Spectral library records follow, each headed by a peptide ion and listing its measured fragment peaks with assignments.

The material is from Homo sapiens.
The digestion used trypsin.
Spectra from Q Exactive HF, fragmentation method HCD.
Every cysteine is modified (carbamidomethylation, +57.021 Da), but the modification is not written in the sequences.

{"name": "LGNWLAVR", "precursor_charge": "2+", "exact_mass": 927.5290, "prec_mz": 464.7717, "mzs": [69.070,70.066,72.081,73.048,84.045,84.081,86.097,86.888,87.056,87.663,88.040,102.055,110.071,115.064,120.081,129.102,130.065,130.086,136.075,142.122,143.118,147.113,157.108,158.092,159.091,167.055,169.132,171.113,175.119,187.144,197.128,215.139,219.149,226.154,243.132,244.165,257.160,273.134,274.187,285.155,328.196,344.180,345.223,356.213,357.248,359.029,360.026,361.026,371.207,426.210,445.119,445.227,445.718,457.265,458.309,644.388,758.424,798.416,815.450], "intensities": [39,99,59,21,38,40,1000,13,125,12,20,22,31,14,84,50,19,20,29,20,42,52,16,15,42,17,13,72,109,45,31,33,31,15,23,123,19,28,25,46,13,38,120,24,27,23,20,93,21,18,47,16,14,15,107,81,41,37,96], "annotation": ["","","immonium V","","","","immonium L/I","","immonium N","","","","","","","","","","","","a2","","y1-H2O","y1-NH3","immonium W","","","b2","y1","","","","","","","","a3","","y2","b3","y3-NH3","","y3","","","","","","y6-NH3++","","","","","","y4","y5","y6","y7-NH3","y7"]}
Match confidence: 0.99